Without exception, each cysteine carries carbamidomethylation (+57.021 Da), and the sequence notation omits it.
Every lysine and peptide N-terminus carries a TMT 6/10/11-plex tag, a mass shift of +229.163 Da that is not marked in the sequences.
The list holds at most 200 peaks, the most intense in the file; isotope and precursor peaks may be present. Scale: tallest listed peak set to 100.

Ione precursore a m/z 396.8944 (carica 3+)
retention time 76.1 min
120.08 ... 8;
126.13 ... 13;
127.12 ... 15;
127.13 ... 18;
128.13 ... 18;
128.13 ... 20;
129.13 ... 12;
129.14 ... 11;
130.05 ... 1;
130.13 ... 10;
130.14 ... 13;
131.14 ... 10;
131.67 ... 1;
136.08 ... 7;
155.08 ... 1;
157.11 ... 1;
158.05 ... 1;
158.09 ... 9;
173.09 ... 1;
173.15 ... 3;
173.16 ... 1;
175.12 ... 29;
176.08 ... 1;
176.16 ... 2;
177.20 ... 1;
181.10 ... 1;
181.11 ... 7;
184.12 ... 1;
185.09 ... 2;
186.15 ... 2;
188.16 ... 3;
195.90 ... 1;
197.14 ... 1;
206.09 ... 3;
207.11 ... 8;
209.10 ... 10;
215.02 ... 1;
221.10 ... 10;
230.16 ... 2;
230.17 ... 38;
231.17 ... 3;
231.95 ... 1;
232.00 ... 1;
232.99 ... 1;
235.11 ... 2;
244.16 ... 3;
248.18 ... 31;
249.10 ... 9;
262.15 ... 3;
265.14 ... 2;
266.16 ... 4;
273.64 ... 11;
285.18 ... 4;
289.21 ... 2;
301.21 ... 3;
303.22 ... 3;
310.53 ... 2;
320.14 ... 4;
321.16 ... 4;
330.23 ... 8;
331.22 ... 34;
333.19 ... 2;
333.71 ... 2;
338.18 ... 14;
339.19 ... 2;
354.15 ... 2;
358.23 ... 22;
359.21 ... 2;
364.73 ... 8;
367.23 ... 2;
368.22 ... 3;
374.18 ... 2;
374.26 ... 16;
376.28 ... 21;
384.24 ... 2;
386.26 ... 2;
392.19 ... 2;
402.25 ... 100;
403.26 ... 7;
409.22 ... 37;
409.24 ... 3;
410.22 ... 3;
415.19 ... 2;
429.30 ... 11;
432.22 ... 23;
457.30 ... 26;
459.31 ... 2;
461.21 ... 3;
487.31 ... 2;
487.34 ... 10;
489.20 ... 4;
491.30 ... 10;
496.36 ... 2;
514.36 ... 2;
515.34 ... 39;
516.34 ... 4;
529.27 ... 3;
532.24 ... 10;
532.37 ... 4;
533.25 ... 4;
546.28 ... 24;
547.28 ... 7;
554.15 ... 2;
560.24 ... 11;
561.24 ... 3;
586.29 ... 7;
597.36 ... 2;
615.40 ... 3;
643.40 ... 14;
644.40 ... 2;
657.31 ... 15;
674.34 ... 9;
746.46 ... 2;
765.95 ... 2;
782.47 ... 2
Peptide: TAIQHAYR 0.99
Elemental formula: C50[13C]4H86N15[15N]O14 | Theoretical neutral mass: 1187.6614 Da | Backbone bonds with an ion: 7 of 7 | Taxon: Homo sapiens | Order taken from the database: none
Annotation:
mz,ion
126.13,tag reporter
127.12,tag reporter
127.13,tag reporter
128.13,tag reporter
128.13,tag reporter
129.13,tag reporter
129.14,tag reporter
130.13,tag reporter
130.14,tag reporter
131.14,tag reporter
136.08,immonium Y
157.11,y1-H2O
158.09,y1-NH3
175.12,y1
181.11,int. HA-CO
207.11,int. AY-CO
209.10,int. HA
230.17,cleaved tag
231.17,cleaved tag+i
235.11,int. AY
273.64,y4^2
303.22,a1
321.16,y2-NH3
331.22,b1
338.18,y2
339.19,y2+i
374.26,a2
384.24,b2-H2O
392.19,y3-NH3
402.25,b2
403.26,b2+i
409.22,y3
410.22,y3+i
487.34,a3
515.34,b3
516.34,b3+i
546.28,y4
547.28,y4+i
615.40,a4
643.40,b4
644.40,b4+i
657.31,y5-NH3
674.34,y5

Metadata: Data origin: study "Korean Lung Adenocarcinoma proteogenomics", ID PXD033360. Organism: Homo sapiens. Experimental condition: material: lung tissue; clinical group: never-smoker lung adenocarcinoma without EGFR or ALK alteration; extract: tryptic peptides, high-pH reversed-phase fraction, global proteome; fraction: 19. Protease: trypsin. Peptides were fragmented with HCD and the spectra were recorded on Q Exactive.